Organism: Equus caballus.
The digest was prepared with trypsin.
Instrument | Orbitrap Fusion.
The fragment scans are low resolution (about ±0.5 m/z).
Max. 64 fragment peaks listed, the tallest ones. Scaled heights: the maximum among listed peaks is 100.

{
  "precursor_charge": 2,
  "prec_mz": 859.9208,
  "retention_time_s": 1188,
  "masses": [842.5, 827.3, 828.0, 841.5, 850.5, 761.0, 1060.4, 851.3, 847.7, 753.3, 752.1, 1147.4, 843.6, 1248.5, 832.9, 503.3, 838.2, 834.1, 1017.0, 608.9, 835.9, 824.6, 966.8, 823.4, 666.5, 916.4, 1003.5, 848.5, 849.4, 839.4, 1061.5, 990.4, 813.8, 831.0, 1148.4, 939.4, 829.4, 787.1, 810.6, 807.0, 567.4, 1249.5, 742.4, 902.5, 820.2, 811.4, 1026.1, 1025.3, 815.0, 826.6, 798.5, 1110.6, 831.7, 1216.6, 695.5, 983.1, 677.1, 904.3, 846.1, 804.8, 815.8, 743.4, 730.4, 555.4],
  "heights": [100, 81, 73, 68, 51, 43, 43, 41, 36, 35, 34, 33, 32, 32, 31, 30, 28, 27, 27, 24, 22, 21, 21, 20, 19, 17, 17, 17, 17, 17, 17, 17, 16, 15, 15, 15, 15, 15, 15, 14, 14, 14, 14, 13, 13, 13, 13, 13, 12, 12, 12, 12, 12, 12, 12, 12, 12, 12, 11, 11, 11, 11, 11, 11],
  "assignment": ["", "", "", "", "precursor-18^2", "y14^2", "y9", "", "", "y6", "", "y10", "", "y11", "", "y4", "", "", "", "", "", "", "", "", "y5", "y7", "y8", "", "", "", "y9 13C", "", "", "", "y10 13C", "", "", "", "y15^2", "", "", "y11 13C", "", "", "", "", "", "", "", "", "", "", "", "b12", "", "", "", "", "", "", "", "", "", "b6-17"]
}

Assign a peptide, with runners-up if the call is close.
VVGNTTSGSYSYSIQR (prob. 99%)

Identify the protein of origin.
Dimethylglycine dehydrogenase, mitochondrial (DMGDH, A0A9L0R6B0), residues 795 to 810.